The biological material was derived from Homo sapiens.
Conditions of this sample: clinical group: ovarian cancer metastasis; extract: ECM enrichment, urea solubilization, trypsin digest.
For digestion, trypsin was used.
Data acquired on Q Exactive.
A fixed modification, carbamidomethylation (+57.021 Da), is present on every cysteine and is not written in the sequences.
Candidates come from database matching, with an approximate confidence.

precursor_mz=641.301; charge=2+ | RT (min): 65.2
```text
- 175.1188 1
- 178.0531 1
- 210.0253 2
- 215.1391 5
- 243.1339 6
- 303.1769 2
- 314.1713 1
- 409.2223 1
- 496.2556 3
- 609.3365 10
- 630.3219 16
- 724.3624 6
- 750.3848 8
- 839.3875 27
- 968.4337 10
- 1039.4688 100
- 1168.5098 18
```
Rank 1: IEAEDDLSSFR
Reliability: 0.99
Modifications: none
Monoisotopic mass: 1280.5885 Da
Matched intensity: 87%
From protein: Periostin (POSTN, Q15063)
Location: 241-251
Neutral mass: 1280.587 Da
Order not shown by the fragments: S9-F10
Peak assignments:
```text
- 175.1188 1 y1
- 178.0531 1 ?
- 210.0253 2 ?
- 215.1391 5 a2
- 243.1339 6 b2
- 303.1769 2 ?
- 314.1713 1 b3
- 409.2223 1 y3
- 496.2556 3 y4
- 609.3365 10 y5
- 630.3219 16 ?
- 724.3624 6 y6
- 750.3848 8 ?
- 839.3875 27 y7
- 968.4337 10 y8
- 1039.4688 100 y9
- 1168.5098 18 y10
```